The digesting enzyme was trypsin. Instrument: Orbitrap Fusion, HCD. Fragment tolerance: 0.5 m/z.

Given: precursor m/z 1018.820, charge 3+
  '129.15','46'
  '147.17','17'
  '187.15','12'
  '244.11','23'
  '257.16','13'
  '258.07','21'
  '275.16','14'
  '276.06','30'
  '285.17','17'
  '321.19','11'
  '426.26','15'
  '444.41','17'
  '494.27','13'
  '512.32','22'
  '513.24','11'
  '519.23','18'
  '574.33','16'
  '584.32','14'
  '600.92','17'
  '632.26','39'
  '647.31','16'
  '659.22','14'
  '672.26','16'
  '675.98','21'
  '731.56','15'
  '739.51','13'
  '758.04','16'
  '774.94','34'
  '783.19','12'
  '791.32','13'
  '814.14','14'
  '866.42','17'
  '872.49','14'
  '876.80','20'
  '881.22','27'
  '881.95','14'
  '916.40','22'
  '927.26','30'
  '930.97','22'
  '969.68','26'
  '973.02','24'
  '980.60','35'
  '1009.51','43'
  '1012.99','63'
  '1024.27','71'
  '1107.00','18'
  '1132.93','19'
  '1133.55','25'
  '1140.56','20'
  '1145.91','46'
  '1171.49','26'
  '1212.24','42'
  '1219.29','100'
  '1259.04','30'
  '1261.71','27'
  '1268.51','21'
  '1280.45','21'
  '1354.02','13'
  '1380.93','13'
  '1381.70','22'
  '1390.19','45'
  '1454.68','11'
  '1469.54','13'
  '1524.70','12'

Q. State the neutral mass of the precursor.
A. Multiplying (m/z − 1.00728) by 3 gives a neutral mass of 3053.438 Da.

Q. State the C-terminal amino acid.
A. K, that is, lysine.

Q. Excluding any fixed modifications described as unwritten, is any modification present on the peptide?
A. No, none to report.

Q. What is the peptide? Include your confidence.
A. FQNEVFKDSTQRPAISPESCSAPVDSSK (almost certain)

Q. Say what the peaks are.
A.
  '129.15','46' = y1-H2O
  '147.17','17' = y1
  '187.15','12' = ?
  '244.11','23' = ?
  '257.16','13' = ?
  '258.07','21' = b2-H2O
  '275.16','14' = ?
  '276.06','30' = b2
  '285.17','17' = ?
  '321.19','11' = y3
  '426.26','15' = ?
  '444.41','17' = ?
  '494.27','13' = ?
  '512.32','22' = ?
  '513.24','11' = ?
  '519.23','18' = b4
  '574.33','16' = ?
  '584.32','14' = ?
  '600.92','17' = ?
  '632.26','39' = y6
  '647.31','16' = y13^2+
  '659.22','14' = ?
  '672.26','16' = ?
  '675.98','21' = ?
  '731.56','15' = ?
  '739.51','13' = y15^2+
  '758.04','16' = ?
  '774.94','34' = ?
  '783.19','12' = ?
  '791.32','13' = ?
  '814.14','14' = ?
  '866.42','17' = y17^2+
  '872.49','14' = b15-H2O^2+
  '876.80','20' = ?
  '881.22','27' = b15^2+
  '881.95','14' = ?
  '916.40','22' = ?
  '927.26','30' = y26^3+
  '930.97','22' = ?
  '969.68','26' = ?
  '973.02','24' = ?
  '980.60','35' = y19^2+ or y10
  '1009.51','43' = ?
  '1012.99','63' = precursor-H2O^3+
  '1024.27','71' = y20^2+
  '1107.00','18' = ?
  '1132.93','19' = b20^2+
  '1133.55','25' = ?
  '1140.56','20' = ?
  '1145.91','46' = y22^2+
  '1171.49','26' = ?
  '1212.24','42' = b22^2+
  '1219.29','100' = y23^2+
  '1259.04','30' = ?
  '1261.71','27' = ?
  '1268.51','21' = y24^2+
  '1280.45','21' = ?
  '1354.02','13' = ?
  '1380.93','13' = ?
  '1381.70','22' = ?
  '1390.19','45' = y26^2+
  '1454.68','11' = b27^2+ or y27^2+
  '1469.54','13' = ?
  '1524.70','12' = ?

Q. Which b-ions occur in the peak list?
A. b2, b4, b15, b20 and b22.